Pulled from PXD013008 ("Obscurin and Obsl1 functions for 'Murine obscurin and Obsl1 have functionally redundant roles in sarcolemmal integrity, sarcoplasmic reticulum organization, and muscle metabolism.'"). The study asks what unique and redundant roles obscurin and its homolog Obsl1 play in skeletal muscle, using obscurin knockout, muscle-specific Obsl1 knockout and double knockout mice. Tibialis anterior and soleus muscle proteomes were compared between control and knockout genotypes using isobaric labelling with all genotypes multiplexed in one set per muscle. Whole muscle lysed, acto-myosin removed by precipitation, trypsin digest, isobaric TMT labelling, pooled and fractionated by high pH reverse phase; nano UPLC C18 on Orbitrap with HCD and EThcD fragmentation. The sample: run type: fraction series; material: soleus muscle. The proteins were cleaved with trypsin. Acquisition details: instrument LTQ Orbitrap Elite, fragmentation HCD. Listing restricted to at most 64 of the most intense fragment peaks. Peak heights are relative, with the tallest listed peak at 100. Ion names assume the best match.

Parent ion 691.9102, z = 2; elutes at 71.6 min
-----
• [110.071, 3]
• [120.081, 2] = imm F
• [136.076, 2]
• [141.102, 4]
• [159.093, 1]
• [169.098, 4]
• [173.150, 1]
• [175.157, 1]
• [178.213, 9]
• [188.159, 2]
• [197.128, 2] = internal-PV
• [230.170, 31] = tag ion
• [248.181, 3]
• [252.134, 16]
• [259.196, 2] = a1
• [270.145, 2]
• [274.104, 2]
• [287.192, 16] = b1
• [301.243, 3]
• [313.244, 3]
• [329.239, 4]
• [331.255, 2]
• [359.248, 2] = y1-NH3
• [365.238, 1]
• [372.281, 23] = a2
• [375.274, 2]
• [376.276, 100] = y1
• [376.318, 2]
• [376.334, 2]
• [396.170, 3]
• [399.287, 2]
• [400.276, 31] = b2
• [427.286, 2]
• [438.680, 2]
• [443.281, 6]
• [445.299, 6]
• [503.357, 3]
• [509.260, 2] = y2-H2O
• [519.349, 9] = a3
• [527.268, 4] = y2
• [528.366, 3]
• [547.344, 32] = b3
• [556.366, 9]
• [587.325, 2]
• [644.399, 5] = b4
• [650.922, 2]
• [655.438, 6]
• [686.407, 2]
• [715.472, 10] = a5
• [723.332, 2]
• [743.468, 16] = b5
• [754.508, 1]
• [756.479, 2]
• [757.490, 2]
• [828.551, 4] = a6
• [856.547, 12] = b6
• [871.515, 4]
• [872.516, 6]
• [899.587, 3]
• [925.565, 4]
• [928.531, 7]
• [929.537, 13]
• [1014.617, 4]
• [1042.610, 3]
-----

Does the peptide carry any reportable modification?
Yes. Modification list: a TMT 6/10/11-plex tag on the N-terminus, trioxidation on C7 and a TMT 6/10/11-plex tag on K8.

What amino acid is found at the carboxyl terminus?
Lysine, K.

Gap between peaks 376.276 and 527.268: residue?
The difference is 150.992, which corresponds to cysteine (C) with trioxidation, residue mass 150.994.

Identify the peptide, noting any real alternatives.
[TMT6plex]-GIFPVLC[Trioxidation]K[TMT6plex] [0.90]

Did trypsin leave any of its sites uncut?
Count: 0.

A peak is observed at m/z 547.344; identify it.
Peak m/z 547.344 -> b3: the first 3 residues (GIF), charge 1+.